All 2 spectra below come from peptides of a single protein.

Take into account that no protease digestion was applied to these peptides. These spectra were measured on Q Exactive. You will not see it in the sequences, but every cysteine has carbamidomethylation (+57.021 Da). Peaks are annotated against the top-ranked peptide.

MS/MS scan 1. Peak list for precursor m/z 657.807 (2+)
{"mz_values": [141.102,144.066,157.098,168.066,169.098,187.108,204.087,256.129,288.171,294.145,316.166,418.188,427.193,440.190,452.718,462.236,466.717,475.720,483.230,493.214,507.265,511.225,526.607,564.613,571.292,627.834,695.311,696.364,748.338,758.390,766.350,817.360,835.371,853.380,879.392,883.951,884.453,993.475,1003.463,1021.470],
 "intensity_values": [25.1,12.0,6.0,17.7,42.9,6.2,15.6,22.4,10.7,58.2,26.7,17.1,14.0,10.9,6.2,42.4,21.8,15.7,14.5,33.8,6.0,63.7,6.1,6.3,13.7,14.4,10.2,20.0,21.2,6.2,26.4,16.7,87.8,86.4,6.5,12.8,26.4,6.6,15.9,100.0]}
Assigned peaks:
294.145 y3 +FGA
462.236 y5 +PA
440.190 b5
511.225 b6 +A
695.311 b8 +PS
766.350 b9 +A
853.380 b10 +S
427.193 b10^2
475.720 b11^2 +P
1021.470 b12 +A
493.214 b6-H2O
748.338 b9-H2O
835.371 b10-H2O
418.188 b10-H2O^2
466.717 b11-H2O^2
1003.463 b12-H2O
483.230 a6
993.475 a12
141.102 internal AP-CO
169.098 internal AP
256.129 internal SAP
316.166 internal PAF
Potential peptides:
* GTGHSAPSASPAFGA - 0.99

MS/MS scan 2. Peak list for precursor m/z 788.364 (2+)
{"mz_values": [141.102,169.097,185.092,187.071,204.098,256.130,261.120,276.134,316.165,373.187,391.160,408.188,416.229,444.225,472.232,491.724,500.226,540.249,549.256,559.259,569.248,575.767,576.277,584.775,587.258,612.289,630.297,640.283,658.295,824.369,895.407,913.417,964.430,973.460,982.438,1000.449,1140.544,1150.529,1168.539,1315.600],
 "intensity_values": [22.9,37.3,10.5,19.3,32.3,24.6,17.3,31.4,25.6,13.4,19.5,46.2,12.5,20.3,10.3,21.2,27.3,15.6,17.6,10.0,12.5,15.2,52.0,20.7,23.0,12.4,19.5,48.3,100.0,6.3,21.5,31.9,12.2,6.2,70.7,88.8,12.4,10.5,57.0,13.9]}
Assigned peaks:
204.098 y2 +AN
261.120 y3 +G
408.188 y4 +F
576.277 y6 +PA
500.226 b5
587.258 b6 +S
658.295 b7 +A
913.417 b10 +PSA
1000.449 b11 +S
549.256 b12^2 +P
1168.539 b13 +A
584.775 b13^2
1315.600 b14 +F
187.071 y2-NH3
391.160 y4-NH3
569.248 b6-H2O
640.283 b7-H2O
824.369 b9-H2O
895.407 b10-H2O
982.438 b11-H2O
491.724 b11-H2O^2
540.249 b12-H2O^2
1150.529 b13-H2O
575.767 b13-H2O^2
472.232 a5
559.259 a6
630.297 a7
1140.544 a13
141.102 internal AP-CO
169.097 internal AP
185.092 internal PS
256.130 internal SAP
276.134 internal AFG
316.165 internal PAF
373.187 internal PAFG
444.225 internal PAFGA
Potential peptides:
* FGTGHSAPSASPAFGAN - 0.99

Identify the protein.
Nuclear pore complex protein Nup153 (Nup153, E9Q3G8, Mus musculus).

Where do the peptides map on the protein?
FGTGHSAPSASPAFGAN (1293-1309), GTGHSAPSASPAFGA (1294-1308).

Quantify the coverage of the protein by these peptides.
17 of 1462 residues covered (1%).